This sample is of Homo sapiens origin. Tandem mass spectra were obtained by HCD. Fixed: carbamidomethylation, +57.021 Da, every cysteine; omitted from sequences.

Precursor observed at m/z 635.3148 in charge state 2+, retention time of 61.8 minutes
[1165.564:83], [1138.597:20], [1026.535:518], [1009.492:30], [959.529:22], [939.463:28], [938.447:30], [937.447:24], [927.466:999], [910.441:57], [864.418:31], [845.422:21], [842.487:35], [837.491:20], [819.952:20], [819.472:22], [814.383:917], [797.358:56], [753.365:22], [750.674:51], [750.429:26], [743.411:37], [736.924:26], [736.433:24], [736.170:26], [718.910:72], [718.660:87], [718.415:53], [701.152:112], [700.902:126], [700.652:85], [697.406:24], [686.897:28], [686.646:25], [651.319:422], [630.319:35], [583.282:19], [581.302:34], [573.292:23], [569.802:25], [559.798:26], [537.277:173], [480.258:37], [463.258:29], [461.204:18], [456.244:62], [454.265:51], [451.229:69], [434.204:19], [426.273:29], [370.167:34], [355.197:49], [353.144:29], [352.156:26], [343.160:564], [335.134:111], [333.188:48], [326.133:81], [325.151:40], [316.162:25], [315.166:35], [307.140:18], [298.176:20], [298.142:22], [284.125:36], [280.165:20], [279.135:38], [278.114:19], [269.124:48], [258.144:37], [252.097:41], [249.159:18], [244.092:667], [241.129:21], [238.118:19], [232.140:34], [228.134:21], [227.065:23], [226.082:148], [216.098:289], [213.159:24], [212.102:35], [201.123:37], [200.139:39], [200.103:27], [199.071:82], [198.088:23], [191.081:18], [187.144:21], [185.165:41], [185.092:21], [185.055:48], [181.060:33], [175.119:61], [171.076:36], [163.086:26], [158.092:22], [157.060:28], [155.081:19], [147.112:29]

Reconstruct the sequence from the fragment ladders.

Precursor: m/z 635.3148; charge: 2+; neutral mass: 1268.615 Da.

y ladder from the C-terminus, baseline water + proton = 19.018:
y1 175.119: +156.101 = R
y2 232.140: +57.021 = G
y3 333.188: +101.048 = T
y4 480.258: +147.070 = F
y5 537.277: +57.019 = G
y6 651.319: +114.042 = N
y7 814.383: +163.064 = Y
y8 927.466: +113.083 = L/I
y9 1026.535: +99.069 = V
Remaining mass between the last y ion and MH+: 243.09 = a gap consistent with D + Q, or E + N, or G + W

Stepping through the b ions from the N-terminus, beginning from a proton (1.007):
b2 244.092: +243.085 = a gap consistent with D + Q, or E + N, or G + W
b3 343.160: +99.068 = V
b4 456.244: +113.084 = L/I
b(n) 937.447: +481.203 = residues left unassigned
MH+ - H2O - last b ion: 314.16 = a gap consistent with K + W

Reading, N- to C-terminus: [243.085 Da]VLYNGFTGR (unresolved stretches are given as masses). L = Leu or Ile.

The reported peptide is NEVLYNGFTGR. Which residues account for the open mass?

- NE: calculated 243.086, observed 243.085
Whole peptide: calculated 1268.615 Da, measured 1268.615.

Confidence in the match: 0.99
Identified fragments:
158.092 → y1-NH3
175.119 → y1
185.165 → int. VL-CO
213.159 → int. VL
216.098 → a2
226.082 → b2-H2O
227.065 → b2-NH3
232.140 → y2
244.092 → b2
278.114 → int. YN
315.166 → a3
316.162 → y3-NH3
325.151 → b3-H2O
326.133 → b3-NH3
333.188 → y3
335.134 → int. YNG
343.160 → b3
456.244 → b4
480.258 → y4
537.277 → y5
651.319 → y6
797.358 → y7-NH3
814.383 → y7
910.441 → y8-NH3
927.466 → y8
937.447 → b8
1026.535 → y9